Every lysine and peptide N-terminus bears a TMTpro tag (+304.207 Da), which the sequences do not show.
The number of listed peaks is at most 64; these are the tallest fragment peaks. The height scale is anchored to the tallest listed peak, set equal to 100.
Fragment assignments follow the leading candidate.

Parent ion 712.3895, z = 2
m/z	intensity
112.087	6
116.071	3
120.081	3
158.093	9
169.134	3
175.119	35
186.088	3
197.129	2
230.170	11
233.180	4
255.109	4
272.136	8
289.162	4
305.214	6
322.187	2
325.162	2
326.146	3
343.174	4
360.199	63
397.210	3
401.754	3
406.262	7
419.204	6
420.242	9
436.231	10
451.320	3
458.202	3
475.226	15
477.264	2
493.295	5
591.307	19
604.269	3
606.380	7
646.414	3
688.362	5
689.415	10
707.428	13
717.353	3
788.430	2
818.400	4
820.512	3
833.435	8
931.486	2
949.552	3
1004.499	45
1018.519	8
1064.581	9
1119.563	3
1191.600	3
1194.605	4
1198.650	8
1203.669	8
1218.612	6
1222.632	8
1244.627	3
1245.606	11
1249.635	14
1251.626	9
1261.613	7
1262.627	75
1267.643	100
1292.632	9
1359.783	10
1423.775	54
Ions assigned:
| m/z | ion |
|---|---|
| 175.119 | y1 |
| 289.162 | y2 |
| 360.199 | y3 |
| 475.226 | y4 |
| 604.269 | y5 |
| 717.353 | y6 |
| 818.400 | y7 |
| 931.486 | y8 |
| 1018.519 | y9 |
| 406.262 | b1 |
| 493.295 | b2 |
| 606.380 | b3 |
| 707.428 | b4 |
| 820.512 | b5 |
| 949.552 | b6 |
| 1064.581 | b7 |
| 158.093 | y1-NH3 |
| 272.136 | y2-NH3 |
| 343.174 | y3-NH3 |
| 458.202 | y4-NH3 |
| 689.415 | b4-H2O |
| 1423.775 | prec |
| 112.087 | immonium R-NH3 |
| 305.214 | cleaved tag |
First choice: TSLTIEN[+0.9840]ANR - 0.99
Elemental formula: C53[13C]7H103N15[15N]2O22
Error: +0.4 ppm
Matched intensity: 40%
Backbone bonds with an ion: 9 of 9
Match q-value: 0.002
Organism: Homo sapiens
Measured neutral mass: 1422.764 Da

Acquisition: The sample is from Homo sapiens. Proteins were cut into peptides with trypsin. Tandem mass spectra were obtained on Q Exactive HF-X. Where isotope peaks gave a fragment's charge, it was converted to its singly charged m/z.